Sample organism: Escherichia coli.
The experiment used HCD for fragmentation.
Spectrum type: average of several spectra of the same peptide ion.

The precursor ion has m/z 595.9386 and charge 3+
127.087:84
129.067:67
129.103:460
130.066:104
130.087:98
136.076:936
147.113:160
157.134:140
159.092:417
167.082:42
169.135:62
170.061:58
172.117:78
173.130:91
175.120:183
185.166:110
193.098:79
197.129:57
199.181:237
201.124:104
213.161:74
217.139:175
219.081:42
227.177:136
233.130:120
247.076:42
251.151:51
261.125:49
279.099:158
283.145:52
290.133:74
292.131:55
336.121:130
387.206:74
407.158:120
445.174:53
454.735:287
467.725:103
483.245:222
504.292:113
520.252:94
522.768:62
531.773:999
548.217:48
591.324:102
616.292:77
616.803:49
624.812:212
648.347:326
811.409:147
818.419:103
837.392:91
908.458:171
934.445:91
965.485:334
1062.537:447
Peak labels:
129.067  b2
129.103  y1-H2O
130.087  y1-NH3
136.076  Y immonium
147.113  y1
159.092  W immonium
219.081  internal DM-CO
233.130  internal PY-CO
247.076  internal DM
261.125  internal PY
279.099  internal YD
292.131  b3
336.121  internal GYD
407.158  b4
454.735  y9++
483.245  y10++
504.292  y5
522.768  y11-H2O++
531.773  y11++
591.324  y6
624.812  y12++
648.347  y7
811.409  y8
908.458  y9
965.485  y10
1062.537  y11
Rank 1: AGYDMWPGPYGSGGSRK
Reliability: 0.99
Molecular formula: C79H112N22O24S; Share of listed intensity explained: 69%; Protein match: L-glyceraldehyde 3-phosphate reductase (gpr, Q46851)